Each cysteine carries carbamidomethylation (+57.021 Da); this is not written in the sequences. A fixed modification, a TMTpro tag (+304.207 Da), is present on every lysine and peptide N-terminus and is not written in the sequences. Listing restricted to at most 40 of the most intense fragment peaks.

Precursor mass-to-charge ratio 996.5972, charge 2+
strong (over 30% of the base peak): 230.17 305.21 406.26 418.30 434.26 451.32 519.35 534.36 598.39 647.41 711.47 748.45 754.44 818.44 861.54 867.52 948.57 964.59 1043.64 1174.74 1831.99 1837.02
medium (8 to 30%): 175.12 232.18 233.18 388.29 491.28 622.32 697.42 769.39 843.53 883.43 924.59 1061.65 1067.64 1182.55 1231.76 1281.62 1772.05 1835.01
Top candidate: TLQTISLLGYM[+15.9949]K
Assignment confidence: 0.90
Mods: oxidation on M11; Precursor error: +8.8 ppm; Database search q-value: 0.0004; Source protein: SWI/SNF-related matrix-associated actin-dependent regulator of chromatin subfamily A member 5 (SMARCA5, O60264); Location: 212-223; Observed mass: 1991.180 Da
Annotated peaks:
305.21: tag ion
406.26: b1
451.32: y1
519.35: b2
534.36: y2-CH4SO
647.41: b3
697.42: y3-CH4SO
748.45: b4
754.44: y4-CH4SO
818.44: y4
843.53: b5-H2O
861.54: b5
867.52: y5-CH4SO
948.57: b6
964.59: prec-CH4SO(2+)
1043.64: b7-H2O
1061.65: b7
1067.64: y7-CH4SO
1174.74: b8
1231.76: b9

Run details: Cells lysed in strong lysis buffer, trypsin digestion, TMT labelling, glycopeptide enrichment with phenylboronic acid beads (glyco proteome), off-line pre-fractionation, nano-LC-MS/MS on Orbitrap (Q Exactive Plus / Exploris 480). Enzymatic digestion was performed using trypsin. Peptides were fragmented with HCD.